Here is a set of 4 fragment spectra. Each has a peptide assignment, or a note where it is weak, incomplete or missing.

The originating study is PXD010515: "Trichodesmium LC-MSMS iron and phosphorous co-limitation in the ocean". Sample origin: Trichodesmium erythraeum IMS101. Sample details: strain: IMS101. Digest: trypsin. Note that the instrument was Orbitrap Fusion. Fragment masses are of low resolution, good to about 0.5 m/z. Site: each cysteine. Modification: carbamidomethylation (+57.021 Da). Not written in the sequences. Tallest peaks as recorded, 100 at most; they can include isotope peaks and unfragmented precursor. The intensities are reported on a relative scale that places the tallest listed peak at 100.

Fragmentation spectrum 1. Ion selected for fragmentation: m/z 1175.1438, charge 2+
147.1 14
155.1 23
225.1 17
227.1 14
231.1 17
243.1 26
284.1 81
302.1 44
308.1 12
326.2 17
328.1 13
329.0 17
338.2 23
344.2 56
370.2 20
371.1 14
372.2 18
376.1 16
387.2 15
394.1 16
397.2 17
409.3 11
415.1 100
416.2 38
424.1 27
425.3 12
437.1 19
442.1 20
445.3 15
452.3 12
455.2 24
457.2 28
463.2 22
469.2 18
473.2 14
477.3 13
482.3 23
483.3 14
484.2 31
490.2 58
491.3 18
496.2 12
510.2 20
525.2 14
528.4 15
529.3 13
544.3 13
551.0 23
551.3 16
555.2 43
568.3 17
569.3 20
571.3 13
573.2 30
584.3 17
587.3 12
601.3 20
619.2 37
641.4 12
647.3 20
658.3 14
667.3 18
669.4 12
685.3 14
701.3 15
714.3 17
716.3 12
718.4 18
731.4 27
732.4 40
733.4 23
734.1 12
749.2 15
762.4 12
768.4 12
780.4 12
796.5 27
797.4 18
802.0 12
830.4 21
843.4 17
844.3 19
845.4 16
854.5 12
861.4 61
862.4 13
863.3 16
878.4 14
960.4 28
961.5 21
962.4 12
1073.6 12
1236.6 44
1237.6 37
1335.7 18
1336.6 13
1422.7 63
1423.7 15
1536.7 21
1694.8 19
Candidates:
#1 ATELLQSALSVYLVELETLEK: 99%
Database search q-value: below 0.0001
Fragment matches: 415.1 b4 | 284.1 b3-H2O | 1422.7 y12 | 861.4 y7 | 490.2 y4 | 302.1 b3 | 1236.6 y10 | 732.4 y6 | 416.2 b4 isotope | 619.2 y5 | 1237.6 y10 isotope | 960.4 y8 | 733.4 y6 isotope | 155.1 b2-H2O | 961.5 y8 isotope | 601.3 y5-H2O | 510.2 b5-H2O | 844.3 y7-NH3 | 372.2 y3-NH3 | 1335.7 y11 | 491.3 y4 isotope | 843.4 y7-H2O | 714.3 y6-H2O | 397.2 b4-H2O | 387.2 a4 | 1423.7 y12 isotope | 147.1 y1 | 473.2 y4-NH3 | 862.4 y7 isotope | 1336.6 y11 isotope | 1073.6 y9 | 768.4 y13^2

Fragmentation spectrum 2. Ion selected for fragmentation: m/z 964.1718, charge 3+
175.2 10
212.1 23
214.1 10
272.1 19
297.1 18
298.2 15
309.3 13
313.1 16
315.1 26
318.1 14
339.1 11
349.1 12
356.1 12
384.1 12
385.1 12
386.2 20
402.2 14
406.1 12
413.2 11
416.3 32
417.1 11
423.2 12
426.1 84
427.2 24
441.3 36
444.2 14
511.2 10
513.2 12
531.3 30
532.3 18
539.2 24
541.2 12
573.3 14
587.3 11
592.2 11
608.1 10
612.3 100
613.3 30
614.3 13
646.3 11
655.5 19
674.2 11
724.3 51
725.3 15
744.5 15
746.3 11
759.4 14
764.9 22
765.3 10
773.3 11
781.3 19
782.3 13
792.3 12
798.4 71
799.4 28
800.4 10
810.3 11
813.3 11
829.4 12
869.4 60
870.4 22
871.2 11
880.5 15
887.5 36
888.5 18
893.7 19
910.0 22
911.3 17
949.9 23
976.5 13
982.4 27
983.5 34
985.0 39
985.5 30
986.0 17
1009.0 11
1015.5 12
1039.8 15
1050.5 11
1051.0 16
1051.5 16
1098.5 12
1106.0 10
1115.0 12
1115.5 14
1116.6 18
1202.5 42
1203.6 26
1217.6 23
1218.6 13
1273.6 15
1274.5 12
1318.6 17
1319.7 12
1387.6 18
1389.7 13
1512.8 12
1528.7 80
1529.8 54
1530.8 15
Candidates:
#1 GGVTSFLEMPNTKPLTTTQGALDDKLR: 99%
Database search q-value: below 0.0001
Fragment matches: 1528.7 y14 | 1529.8 y14 isotope | 985.0 y18^2 | 887.5 y8 | 416.3 y3 | 531.3 y4 | 315.1 b4 | 1217.6 y11 or b12-NH3 | 764.9 y14^2 | 297.1 b4-H2O | 1116.6 y10 | 888.5 y8 isotope | 1318.6 y12 | 1051.0 y19^2 | 1115.5 b11-H2O or y20^2 | 402.2 b5 | 759.4 y6 | 384.1 b5-H2O | 1015.5 y9 | 1319.7 y12 isotope | 773.3 b8-H2O | 417.1 y3 isotope | 646.3 y5 | 214.1 b3 | 175.2 y1

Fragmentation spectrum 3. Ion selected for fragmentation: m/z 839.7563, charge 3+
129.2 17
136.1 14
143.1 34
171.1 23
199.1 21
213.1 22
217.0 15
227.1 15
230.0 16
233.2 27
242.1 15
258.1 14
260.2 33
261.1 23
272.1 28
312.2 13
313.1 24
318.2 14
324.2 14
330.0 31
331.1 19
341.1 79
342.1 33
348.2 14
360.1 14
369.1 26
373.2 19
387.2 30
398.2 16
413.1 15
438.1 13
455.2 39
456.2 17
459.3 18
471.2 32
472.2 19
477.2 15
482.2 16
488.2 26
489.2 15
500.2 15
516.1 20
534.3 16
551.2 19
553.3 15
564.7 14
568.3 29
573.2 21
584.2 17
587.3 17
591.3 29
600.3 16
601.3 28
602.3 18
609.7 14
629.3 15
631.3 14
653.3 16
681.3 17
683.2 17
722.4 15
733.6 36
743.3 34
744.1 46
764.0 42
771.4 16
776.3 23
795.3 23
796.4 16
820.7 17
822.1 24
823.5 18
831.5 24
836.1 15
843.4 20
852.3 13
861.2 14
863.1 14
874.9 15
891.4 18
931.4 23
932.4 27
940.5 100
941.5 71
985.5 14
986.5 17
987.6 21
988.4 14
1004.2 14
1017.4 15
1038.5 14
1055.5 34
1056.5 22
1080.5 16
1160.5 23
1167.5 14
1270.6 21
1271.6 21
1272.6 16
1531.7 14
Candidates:
#1 GISEIFPDQPYSQDPNENLILK: 99%
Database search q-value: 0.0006
Fragment matches: 940.5 y8 | 941.5 y8 isotope | 143.1 a2 | 1055.5 y9 | 260.2 y2 | 471.2 y8^2 | 387.2 b4 | 369.1 b4-H2O | 171.1 b2 | 1056.5 y9 isotope | 1270.6 y11 | 1271.6 y11 isotope | 843.4 y7 | 373.2 y3 | 600.3 y5 | 230.0 a3 | 482.2 b5-H2O | 629.3 b6-H2O | 242.1 y2-H2O | 500.2 b5 | 136.1 Imm-Y | 258.1 b3 | 1038.5 y9-NH3

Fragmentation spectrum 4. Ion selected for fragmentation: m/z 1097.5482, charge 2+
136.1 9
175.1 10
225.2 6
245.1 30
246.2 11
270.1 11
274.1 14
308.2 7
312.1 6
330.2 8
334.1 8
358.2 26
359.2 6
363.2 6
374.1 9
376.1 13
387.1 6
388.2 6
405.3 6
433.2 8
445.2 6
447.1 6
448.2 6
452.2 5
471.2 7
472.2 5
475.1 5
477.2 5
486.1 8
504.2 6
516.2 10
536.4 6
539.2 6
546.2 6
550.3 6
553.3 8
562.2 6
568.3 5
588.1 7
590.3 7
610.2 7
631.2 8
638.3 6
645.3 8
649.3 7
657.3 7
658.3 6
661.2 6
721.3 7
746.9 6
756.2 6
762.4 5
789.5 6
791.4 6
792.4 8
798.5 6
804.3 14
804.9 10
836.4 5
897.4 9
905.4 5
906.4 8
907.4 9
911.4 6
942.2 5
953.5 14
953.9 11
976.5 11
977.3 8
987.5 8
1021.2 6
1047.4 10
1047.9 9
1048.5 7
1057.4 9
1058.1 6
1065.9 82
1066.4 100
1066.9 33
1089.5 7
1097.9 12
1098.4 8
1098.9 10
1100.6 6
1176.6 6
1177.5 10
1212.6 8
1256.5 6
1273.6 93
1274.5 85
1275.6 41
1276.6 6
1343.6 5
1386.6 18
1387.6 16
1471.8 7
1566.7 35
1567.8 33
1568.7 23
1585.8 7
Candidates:
#1 VGIYMPM(ox)IPEAAIAMLACAR: 70%
#2 VGIYM(ox)PMIPEAAIAMLACAR: 25%
Fragment matches under the best match: 1273.6 y12 | 1274.5 y12 isotope | 1386.6 y13 | 1387.6 y13 isotope | 976.5 y9 | 270.1 b3 | 953.9 y17-H2O^2 | 175.1 y1 | 1047.4 y10 | 1047.9 y19^2 | 136.1 Imm-Y | 792.4 y7 | 433.2 b4 | 977.3 y9 isotope | 721.3 y6 | 590.3 y5 | 1176.6 y11 | 536.4 a5 | 388.2 y3-H2O | 405.3 a4 | 1256.5 y12-NH3 | 661.2 b6 | 546.2 b5-H2O | 477.2 y4 | 905.4 y8